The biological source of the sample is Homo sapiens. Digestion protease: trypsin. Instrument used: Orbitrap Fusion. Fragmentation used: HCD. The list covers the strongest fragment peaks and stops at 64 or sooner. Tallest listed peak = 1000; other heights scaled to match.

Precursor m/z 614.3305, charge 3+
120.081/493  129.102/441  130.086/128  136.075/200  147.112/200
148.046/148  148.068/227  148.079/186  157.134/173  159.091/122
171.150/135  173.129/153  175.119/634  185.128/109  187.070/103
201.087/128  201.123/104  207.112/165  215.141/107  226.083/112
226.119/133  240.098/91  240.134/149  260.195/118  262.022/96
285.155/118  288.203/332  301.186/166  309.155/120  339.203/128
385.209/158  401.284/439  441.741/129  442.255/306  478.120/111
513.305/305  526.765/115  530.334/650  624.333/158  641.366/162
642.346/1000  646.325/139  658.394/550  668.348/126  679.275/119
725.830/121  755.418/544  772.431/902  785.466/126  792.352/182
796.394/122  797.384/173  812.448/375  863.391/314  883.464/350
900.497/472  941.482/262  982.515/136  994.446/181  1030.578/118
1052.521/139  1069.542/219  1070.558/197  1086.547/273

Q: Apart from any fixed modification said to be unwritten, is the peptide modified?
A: Nope.

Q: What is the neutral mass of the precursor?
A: 1839.970 Da, where the mass equals 3 times (m/z − 1.00728).

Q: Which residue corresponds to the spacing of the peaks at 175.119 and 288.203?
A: Subtraction gives 113.084, which matches the residue mass of leucine or isoleucine (L/I) (113.084).

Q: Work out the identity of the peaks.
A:
y1 +R: 175.119
y2 +I: 288.203
y3 +L: 401.284
y4 +E: 530.334
y5 +Q: 658.394
y6 +N: 772.431
y7 +Q: 900.497
y9 +GE: 1086.547
b5: 513.305
b6 +E: 642.346
b7 +L: 755.418
b8 +G: 812.448
b9 +E: 941.482
b10 +Q: 1069.542
y5-NH3: 641.366
y7-NH3: 883.464
y7-H2O++: 441.741
b2-H2O: 240.134
b6-H2O: 624.333
b10-NH3: 1052.521
b10-NH3++: 526.765
internal-IA-CO: 157.134
internal-IA: 185.128
internal-GE: 187.070
internal-AE: 201.087
internal-EIAA: 385.209

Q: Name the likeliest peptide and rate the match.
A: KEIAAELGEQNQELIR
Est. probability: 99%
Also possible: n/a

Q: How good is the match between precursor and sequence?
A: The theoretical value, m/z 614.3303, yields a relative error of +0.3 ppm.